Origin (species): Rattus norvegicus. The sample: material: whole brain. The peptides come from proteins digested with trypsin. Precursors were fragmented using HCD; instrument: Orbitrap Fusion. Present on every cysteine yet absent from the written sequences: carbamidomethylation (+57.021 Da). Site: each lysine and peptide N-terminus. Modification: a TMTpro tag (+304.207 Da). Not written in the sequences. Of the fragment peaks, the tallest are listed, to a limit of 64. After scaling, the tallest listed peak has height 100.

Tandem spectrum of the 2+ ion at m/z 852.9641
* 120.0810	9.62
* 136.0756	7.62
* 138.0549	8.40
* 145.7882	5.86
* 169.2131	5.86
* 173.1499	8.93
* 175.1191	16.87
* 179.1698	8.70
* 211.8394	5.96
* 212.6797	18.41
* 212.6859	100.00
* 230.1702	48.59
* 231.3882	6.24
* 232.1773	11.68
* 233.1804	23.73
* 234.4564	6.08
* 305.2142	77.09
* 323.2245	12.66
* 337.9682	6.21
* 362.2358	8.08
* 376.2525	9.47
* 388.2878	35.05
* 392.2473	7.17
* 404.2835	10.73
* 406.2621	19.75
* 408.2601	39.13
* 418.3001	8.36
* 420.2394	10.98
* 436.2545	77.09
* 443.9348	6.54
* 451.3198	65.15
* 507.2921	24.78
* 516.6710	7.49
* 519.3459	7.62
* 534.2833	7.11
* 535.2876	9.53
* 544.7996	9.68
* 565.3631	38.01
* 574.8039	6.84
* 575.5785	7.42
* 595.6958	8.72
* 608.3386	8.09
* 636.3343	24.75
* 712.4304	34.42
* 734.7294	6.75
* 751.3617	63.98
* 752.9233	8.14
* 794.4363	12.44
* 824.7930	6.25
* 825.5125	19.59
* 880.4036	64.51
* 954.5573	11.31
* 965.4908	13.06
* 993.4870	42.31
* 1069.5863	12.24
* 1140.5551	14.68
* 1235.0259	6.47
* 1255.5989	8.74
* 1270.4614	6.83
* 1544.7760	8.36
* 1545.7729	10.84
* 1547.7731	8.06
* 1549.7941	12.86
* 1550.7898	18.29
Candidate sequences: {"MAEDELFNK": 0.90}
Molecular formula: C63[13C]14H123N13[15N]4O23S; Precursor mass error: +5.1 ppm; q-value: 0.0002; Protein: Nuclear pore complex protein Nup107 (Nup107, P52590); Protein positions: 415-423; Protein's organism: Rattus norvegicus; Neutral mass: 1703.914 Da
What each peak is: 120.0810 -> imm F; 305.2142 -> intact tag; 408.2601 -> a1; 436.2545 -> b1; 451.3198 -> y1; 507.2921 -> b2; 565.3631 -> y2; 608.3386 -> a3; 636.3343 -> b3; 712.4304 -> y3; 751.3617 -> b4; 825.5125 -> y4; 880.4036 -> b5; 954.5573 -> y5; 965.4908 -> a6; 993.4870 -> b6; 1069.5863 -> y6; 1140.5551 -> b7